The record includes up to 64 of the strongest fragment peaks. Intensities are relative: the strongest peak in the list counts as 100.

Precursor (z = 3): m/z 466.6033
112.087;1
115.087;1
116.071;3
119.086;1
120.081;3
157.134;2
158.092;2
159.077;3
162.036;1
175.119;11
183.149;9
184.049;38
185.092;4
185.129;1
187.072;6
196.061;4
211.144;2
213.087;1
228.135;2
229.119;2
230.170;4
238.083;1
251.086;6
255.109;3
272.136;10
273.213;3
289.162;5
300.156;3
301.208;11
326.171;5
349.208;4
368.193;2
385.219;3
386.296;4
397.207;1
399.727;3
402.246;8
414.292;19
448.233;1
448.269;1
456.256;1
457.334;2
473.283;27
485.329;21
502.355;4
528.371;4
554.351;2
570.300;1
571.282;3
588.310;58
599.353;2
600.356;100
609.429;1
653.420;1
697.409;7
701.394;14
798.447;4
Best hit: (+229.16)-AIADPLDALNR (99%)
Mods: a TMT 6/10/11-plex tag on the N-terminus
Chemical formula: C58[13C]4H105N16[15N]O19
Theoretical neutral mass: 1396.7877 Da
Precursor mass error: +0.3 ppm
Bonds covered: 10 of 10
Fragment assignments: 112.087 is imm(R-NH3), 157.134 is int(IA-CO), 158.092 is y1-NH3+, 159.077 is int(AD-CO), 175.119 is y1+, 183.149 is int(PL-CO), 185.092 is int(DP-CO), 185.129 is int(IA), 187.072 is int(AD), 211.144 is int(PL), 213.087 is int(DP), 228.135 is int(LN), 229.119 is int(LD), 230.170 is cleaved tag, 272.136 is y2-NH3+, 273.213 is a1+, 289.162 is y2+, 300.156 is int(IAD), 301.208 is b1+, 326.171 is int(DPL), 385.219 is y3-NH3+, 386.296 is a2+, 397.207 is int(IADP), 399.727 is y7++, 402.246 is y3+, 414.292 is b2+, 448.233 is y8-H2O++, 456.256 is y4-NH3+, 457.334 is a3+, 473.283 is y4+, 485.329 is b3+, 570.300 is y5-H2O+, 571.282 is y5-NH3+, 588.310 is y5+, 600.356 is b4+, 697.409 is b5+, 701.394 is y6+, 798.447 is y7+

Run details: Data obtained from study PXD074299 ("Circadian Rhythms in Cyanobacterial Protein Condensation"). The sample material stems from Synechococcus elongatus PCC 7942 = FACHB-805. Digestion protease: trypsin. For these measurements the instrument was Orbitrap Fusion Lumos and fragmentation was done by HCD.